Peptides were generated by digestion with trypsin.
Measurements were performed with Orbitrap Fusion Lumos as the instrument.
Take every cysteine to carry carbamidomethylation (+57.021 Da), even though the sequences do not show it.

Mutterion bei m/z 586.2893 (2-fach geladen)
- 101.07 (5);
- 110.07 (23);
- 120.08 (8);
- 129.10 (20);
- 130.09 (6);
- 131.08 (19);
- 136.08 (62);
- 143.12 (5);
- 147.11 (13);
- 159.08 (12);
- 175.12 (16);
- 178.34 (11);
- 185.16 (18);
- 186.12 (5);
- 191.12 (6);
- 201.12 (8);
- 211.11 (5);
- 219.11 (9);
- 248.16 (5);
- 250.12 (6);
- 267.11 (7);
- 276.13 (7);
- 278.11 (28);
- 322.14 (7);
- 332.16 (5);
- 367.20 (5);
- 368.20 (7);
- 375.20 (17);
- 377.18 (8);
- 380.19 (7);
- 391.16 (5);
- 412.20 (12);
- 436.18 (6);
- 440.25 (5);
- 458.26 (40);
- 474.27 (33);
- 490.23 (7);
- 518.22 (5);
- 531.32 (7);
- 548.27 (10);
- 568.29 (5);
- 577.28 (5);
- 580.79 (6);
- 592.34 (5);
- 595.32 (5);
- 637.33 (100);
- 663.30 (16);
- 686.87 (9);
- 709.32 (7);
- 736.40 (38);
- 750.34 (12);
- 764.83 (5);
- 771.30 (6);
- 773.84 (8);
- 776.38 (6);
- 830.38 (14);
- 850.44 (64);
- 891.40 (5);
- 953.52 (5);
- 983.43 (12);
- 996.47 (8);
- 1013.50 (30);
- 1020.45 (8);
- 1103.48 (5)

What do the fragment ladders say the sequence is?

The precursor m/z of 586.2893 at charge 2+ translates to a neutral mass of 1170.564 Da.

y series (read from the C-terminus; start 19.018, water plus a proton):
y1 175.12: +156.10 = R
y3 375.20: +200.08 = a gap consistent with A + E
y4 474.27: +99.07 = V
y5 637.33: +163.06 = Y
y6 736.40: +99.07 = V
y7 850.44: +114.04 = N
y8 1013.50: +163.06 = Y
Remaining mass between the last y ion and MH+: 158.07 = a gap consistent with A + S, or G + T

b series | from N-terminus | start H+ (1.007):
b2 159.08: +158.07 = a gap consistent with A + S, or G + T
b3 322.14: +163.06 = Y
b4 436.18: +114.04 = N

The steps fix [158.07 Da]YNVYV[200.08 Da]R, where a mass stands for residues that they leave open.

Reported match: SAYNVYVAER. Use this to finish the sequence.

SA weighs 158.069, for the gap of 158.07.
AE weighs 200.080, for the gap of 200.08.
The whole peptide comes to 1170.567 Da, against 1170.564 measured.

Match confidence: 99%
Fragment assignments: 637.33 y5, 850.44 y7, 136.08 imm Y, 736.40 y6, 474.27 y4, 1013.50 y8, 278.11 int YN, 131.08 a2, 375.20 y3, 175.12 y1, 159.08 b2, 377.18 int YNV, 996.47 y8-NH3, 322.14 b3, 436.18 b4, 250.12 int YN-CO, 518.22 b5-NH3, 577.28 precursor-H2O 2+
Likely interfering peptide: VIEHIM[+15.9949]EDLDTNADK, charge 3, m/z 586.95; its peaks: 147.11 y1, 592.34 b5, 663.30 y6, 776.38 y7, 891.40 y8